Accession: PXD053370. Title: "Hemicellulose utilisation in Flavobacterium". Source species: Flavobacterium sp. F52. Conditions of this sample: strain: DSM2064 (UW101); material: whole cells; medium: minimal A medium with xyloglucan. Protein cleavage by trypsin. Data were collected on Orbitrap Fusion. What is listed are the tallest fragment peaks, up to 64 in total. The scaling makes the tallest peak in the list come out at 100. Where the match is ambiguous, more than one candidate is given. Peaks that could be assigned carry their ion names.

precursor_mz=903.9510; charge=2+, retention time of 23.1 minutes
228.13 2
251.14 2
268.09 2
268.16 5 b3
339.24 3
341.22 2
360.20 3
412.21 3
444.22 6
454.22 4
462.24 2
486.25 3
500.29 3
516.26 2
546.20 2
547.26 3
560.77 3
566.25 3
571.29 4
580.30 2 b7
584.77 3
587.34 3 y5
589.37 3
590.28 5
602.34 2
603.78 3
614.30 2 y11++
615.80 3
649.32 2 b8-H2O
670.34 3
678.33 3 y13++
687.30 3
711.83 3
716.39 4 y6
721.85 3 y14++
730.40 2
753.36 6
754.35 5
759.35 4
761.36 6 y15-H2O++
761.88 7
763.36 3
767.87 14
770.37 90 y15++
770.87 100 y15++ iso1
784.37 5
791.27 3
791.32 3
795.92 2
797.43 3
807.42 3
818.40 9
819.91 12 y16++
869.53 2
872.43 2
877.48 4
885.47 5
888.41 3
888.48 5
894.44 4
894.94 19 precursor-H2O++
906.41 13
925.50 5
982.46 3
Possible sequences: {"[+26.0157]-AAVPSGASTGEHEAVELR": "35%"}
Measured neutral mass: 1805.887 Da